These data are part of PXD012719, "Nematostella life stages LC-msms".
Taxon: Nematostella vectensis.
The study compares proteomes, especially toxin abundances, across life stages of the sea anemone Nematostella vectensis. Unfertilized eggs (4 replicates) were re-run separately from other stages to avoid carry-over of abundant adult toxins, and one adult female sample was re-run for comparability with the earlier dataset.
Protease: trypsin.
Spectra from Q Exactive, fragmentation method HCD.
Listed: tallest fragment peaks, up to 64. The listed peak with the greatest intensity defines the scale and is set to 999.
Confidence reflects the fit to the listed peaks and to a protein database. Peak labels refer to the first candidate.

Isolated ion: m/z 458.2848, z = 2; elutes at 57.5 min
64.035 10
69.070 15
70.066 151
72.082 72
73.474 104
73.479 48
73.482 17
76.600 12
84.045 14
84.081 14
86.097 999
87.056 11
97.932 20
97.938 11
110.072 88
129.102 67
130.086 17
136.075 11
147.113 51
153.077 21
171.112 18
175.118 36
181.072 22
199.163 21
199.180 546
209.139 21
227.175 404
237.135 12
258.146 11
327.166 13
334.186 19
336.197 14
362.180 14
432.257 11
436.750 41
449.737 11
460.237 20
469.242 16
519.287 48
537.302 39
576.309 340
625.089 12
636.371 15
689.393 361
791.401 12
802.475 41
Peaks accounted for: 175.12 [y1], 432.26 [y4], 519.29 [y5], 576.31 [y6], 689.39 [y7], 802.48 [y8], 227.18 [b2], 336.20 [y7-H2O^2], 199.18 [a2], 171.11 [int(IG)], 258.15 [int(IGS)], 72.08 [Imm-V], 86.10 [Imm-L/I]
Possible peptides:
1. ILIGSGVTR | 0.99
Modified residues: none
Matched intensity: 75%
Bond coverage: 6 of 8
Protein: Rab GDP dissociation inhibitor (NEMVEDRAFT_v1g163393, A7RW44)
Location: 93-101
Organism: Nematostella vectensis